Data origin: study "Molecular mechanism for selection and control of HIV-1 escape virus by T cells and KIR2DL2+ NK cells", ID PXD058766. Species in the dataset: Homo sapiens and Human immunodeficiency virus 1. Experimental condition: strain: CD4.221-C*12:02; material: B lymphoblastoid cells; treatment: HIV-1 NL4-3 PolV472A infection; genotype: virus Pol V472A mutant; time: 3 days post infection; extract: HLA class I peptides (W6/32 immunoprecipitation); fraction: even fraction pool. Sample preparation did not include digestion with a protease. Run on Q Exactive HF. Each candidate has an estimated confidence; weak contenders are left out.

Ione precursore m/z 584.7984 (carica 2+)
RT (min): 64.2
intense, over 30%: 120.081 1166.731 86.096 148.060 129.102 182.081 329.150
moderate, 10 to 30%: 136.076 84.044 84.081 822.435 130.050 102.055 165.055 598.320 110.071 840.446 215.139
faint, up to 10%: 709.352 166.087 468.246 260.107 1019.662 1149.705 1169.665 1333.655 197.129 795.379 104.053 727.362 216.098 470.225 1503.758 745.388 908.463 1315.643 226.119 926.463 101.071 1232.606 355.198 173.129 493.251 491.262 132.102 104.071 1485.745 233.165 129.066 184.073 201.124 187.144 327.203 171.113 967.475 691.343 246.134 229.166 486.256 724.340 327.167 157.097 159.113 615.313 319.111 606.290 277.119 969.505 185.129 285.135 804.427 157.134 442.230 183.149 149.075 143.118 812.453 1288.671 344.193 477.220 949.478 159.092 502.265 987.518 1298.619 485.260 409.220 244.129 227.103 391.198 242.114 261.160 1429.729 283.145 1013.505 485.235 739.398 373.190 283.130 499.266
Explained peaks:
182.081: y1
329.150: y2
442.230: y3
926.463: y8
486.256: b4
727.362: b7
840.446: b8
987.518: b9
468.246: b4-H2O
709.352: b7-H2O
822.435: b8-H2O
969.505: b9-H2O
485.260: b9-H2O 2+
102.055: a1
215.139: a2
812.453: a8
143.118: int(GL-CO)
171.113: int(GL)
233.165: int(LF-CO)
242.114: int(PSG)
244.129: int(KD)
261.160: int(LF)
355.198: int(PSGL)
502.265: int(PSGLF)
84.044: immonium E-H2O
84.081: immonium K-NH3
86.096: immonium L/I
120.081: immonium F
136.076: immonium Y
Possible peptides: {"EIKDPSGLFY": 0.99}
Modified residues: none
Chemical formula: C55H81N11O17
Calculated monoisotopic mass: 1167.5812 Da
Precursor mass error: +0.9 ppm
Cleavages seen: 5 of 9
Species: Homo sapiens
Observed mass: 1167.582 Da
Order not shown by the fragments: E1-I2, K3-D4, P5-G7
Probable co-eluting peptide: TNKFDTQLFHTIGVE, charge 3, m/z 583.97; its peaks: y1 148.060, b2 216.098, b3 344.193, b4 491.262, b5 606.290, b10 1232.606, b11 1333.655, b13 1503.758